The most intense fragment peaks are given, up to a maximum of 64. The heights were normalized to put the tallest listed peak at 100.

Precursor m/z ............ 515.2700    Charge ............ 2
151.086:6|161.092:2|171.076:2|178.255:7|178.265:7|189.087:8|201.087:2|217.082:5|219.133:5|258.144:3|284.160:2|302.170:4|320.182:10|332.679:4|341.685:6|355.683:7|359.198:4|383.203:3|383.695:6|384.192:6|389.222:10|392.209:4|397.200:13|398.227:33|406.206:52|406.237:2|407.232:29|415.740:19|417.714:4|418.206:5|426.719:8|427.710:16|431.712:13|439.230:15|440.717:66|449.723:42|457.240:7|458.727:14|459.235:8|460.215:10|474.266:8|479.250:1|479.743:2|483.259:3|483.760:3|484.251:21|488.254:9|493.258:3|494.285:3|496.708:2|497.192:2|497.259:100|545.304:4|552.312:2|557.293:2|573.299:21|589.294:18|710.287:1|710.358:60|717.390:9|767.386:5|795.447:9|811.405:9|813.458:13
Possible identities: {"SESRIHTSL": "near certain"}
PTMs: none
Calculated monoisotopic mass: 1028.5251 Da
Share of listed intensity explained: 55%
Cleavages seen: 6 of 8
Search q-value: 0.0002
Precursor neutral mass: 1028.525 Da
Order taken from the database: S1-E2, S3-R4
Ion assignments: 440.72 is b8-H2O 2+; 710.36 is b6; 406.21 is b7 2+; 449.72 is b8 2+; 398.23 is y7-H2O 2+; 407.23 is y7 2+; 573.30 is b5; 439.23 is y4-H2O; 397.20 is b7-H2O 2+; 813.46 is y7; 460.22 is b4; 320.18 is y3; 795.45 is y7-H2O; 811.41 is b7; 189.09 is a2; 355.68 is b6 2+; 457.24 is y4; 217.08 is b2; 219.13 is y2; 545.30 is a5; 302.17 is y3-H2O; 494.29 is internal SRIH; 552.31 is y5-H2O
Another precursor seems to contribute: AEIKDGERL [z=2] - 201.09 is b2; 474.27 is y4; 557.29 is b5; 589.29 is y5; 717.39 is y6

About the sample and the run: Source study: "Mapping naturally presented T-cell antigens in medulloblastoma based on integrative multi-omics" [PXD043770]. Sample: Homo sapiens. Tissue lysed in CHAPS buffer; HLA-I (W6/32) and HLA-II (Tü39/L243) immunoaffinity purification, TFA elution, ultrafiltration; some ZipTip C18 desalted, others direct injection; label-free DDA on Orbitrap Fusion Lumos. Sample conditions: material: brain tumor tissue; clinical group: medulloblastoma; extract: HLA class I immunoprecipitation (W6/32). No digest: the peptides were measured without adding a protease. Mass spectrometer: Orbitrap Fusion Lumos. Fragmentation method: CID.